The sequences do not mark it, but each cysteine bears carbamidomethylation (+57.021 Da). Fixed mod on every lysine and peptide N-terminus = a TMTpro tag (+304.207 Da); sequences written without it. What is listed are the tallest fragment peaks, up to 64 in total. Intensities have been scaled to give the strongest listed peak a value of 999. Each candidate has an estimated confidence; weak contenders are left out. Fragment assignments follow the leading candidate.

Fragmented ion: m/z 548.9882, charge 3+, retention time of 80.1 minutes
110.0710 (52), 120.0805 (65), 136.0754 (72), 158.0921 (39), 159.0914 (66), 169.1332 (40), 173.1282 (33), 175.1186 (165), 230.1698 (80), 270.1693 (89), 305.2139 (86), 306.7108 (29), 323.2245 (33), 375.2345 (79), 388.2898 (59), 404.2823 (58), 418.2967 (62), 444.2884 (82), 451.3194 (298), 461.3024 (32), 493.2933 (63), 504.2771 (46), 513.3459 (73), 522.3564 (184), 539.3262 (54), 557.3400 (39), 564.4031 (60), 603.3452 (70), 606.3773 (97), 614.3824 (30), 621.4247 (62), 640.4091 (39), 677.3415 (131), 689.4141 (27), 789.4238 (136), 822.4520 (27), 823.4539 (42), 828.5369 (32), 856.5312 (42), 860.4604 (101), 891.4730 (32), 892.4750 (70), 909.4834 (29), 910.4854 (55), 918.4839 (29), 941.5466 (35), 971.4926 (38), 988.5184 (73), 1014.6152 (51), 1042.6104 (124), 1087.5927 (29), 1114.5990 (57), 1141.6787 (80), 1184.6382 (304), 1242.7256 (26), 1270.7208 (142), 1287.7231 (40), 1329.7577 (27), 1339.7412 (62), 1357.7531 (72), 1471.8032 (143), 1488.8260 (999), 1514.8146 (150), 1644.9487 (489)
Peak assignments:
* 1644.9487 = prec+
* 1184.6382 = y10+
* 175.1186 = y1+
* 1270.7208 = b8+
* 789.4238 = y6+
* 1042.6104 = b6+
* 860.4604 = y7+
* 305.2139 = cleaved tag
* 1141.6787 = b7+
* 375.2345 = y3+
* 988.5184 = y8+
* 1357.7531 = b9+
* 603.3452 = y5+
* 159.0914 = imm W
* 1339.7412 = b9-H2O+
* 1014.6152 = a6+
* 504.2771 = y4+
* 856.5312 = b5+
* 640.4091 = b3-NH3+
* 158.0921 = y1-NH3+
* 971.4926 = y8-NH3+
* 828.5369 = a5+
* 1087.5927 = y9+
* 1329.7577 = a9+
* 1242.7256 = a8+
Candidate sequences:
* RPVQAWVESLR, 0.99
Modifications: only the fixed ones | Theoretical neutral mass: 1643.9432 Da | Error: -0.3 ppm | Share of listed intensity explained: 40%

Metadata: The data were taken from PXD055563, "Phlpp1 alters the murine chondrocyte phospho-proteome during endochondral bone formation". Biological source: Mus musculus. The sample: material: chondrocytes; extract: total protein (unenriched); fraction: 12. Protein cleavage by trypsin. The instrument used was Orbitrap Fusion Lumos.